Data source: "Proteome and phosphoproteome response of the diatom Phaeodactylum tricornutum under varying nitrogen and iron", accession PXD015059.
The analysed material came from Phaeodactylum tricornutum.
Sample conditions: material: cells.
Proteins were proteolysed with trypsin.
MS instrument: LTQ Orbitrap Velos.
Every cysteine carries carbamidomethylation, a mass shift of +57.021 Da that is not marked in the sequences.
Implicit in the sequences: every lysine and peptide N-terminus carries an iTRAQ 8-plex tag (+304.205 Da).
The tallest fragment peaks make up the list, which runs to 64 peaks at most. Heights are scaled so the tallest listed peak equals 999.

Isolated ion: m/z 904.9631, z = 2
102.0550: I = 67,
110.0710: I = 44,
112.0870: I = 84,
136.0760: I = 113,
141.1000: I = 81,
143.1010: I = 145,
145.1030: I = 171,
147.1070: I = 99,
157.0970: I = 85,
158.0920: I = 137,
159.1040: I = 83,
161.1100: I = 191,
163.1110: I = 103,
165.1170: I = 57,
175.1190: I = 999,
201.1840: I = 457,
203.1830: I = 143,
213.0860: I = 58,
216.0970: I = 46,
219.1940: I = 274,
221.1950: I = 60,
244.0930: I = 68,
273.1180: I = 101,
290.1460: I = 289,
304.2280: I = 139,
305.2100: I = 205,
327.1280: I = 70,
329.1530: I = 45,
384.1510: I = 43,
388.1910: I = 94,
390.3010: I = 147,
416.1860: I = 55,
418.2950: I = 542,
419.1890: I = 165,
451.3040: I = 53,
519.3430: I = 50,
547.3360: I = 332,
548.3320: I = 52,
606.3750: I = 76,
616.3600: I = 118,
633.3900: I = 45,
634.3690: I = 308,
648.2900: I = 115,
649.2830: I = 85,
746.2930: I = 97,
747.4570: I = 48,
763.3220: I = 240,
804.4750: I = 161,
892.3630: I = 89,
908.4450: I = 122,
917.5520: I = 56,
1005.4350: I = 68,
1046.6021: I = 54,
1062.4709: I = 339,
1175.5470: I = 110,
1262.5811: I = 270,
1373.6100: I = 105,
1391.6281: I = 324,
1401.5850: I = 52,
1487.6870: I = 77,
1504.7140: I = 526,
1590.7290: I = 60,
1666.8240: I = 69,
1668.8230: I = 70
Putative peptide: LESIGLENTEEN[Deamidated]R [confident]
Calculated monoisotopic mass: 1807.9106 Da; Matched intensity: 60%; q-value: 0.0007; Neutral mass: 1807.912 Da; Order not fixed by the main ion series: T9-E10
Fragment assignments:
102.0550 → Imm-E
112.0870 → Imm-R-NH3
158.0920 → y(1)-NH3
175.1190 → y(1)
216.0970 → internal NT
244.0930 → internal EN
273.1180 → y(2)-NH3
290.1460 → y(2)
305.2100 → tag ion
390.3010 → a(1)
418.2950 → b(1)
419.1890 → y(3)
519.3430 → a(2)
547.3360 → b(2)
606.3750 → a(3)
616.3600 → b(3)-H2O
634.3690 → b(3)
649.2830 → y(5)
746.2930 → y(6)-NH3
747.4570 → b(4)
763.3220 → y(6)
804.4750 → b(5)
892.3630 → y(7)
917.5520 → b(6)
1005.4350 → y(8)
1046.6021 → b(7)
1062.4709 → y(9)
1175.5470 → y(10)
1262.5811 → y(11)
1373.6100 → y(12)-H2O
1391.6281 → y(12)